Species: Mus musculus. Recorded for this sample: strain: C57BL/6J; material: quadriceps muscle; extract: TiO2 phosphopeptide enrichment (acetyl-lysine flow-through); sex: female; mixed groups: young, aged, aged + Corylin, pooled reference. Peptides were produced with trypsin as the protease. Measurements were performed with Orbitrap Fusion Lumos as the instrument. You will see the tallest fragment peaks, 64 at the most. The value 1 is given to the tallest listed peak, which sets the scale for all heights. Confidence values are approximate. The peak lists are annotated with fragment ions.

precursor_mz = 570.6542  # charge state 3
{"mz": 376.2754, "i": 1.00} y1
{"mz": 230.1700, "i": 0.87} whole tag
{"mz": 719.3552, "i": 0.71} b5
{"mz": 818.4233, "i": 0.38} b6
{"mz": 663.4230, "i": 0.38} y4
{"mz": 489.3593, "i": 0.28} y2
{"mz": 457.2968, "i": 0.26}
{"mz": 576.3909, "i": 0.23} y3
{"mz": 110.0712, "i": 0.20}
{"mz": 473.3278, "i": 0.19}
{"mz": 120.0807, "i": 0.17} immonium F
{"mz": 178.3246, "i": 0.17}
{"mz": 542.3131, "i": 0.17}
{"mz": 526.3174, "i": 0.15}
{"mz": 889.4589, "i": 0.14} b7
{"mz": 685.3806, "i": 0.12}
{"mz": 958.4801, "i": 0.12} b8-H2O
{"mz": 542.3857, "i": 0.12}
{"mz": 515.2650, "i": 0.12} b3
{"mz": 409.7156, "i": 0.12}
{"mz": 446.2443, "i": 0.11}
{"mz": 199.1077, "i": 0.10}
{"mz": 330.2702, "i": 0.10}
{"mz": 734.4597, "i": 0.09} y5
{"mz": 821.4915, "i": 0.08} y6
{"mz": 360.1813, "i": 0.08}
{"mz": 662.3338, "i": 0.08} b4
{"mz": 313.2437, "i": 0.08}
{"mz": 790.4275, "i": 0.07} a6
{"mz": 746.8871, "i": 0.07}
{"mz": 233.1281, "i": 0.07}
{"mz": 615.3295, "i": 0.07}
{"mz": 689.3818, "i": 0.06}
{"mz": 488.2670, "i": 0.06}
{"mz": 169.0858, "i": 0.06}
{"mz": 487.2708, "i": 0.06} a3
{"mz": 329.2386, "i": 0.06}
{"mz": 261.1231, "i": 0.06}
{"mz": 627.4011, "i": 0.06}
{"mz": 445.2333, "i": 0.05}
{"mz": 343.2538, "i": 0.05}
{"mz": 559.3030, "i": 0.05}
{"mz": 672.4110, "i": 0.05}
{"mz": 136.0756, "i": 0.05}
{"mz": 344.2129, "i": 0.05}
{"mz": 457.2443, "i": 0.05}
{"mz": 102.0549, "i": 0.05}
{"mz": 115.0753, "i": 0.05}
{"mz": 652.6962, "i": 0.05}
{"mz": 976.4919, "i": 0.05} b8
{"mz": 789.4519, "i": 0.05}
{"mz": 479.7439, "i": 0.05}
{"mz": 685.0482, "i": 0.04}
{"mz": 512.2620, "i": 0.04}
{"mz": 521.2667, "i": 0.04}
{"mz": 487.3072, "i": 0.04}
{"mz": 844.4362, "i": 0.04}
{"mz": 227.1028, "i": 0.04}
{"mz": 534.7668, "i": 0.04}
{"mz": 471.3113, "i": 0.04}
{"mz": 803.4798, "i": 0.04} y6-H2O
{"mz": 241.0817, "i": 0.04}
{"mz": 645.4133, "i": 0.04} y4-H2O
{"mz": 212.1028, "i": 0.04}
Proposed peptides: {"[+229.1629]-SQ[-17.0265]SFGVASASSIK[+229.1629]": "moderate, 70%"}
Measured neutral mass: 1708.941 Da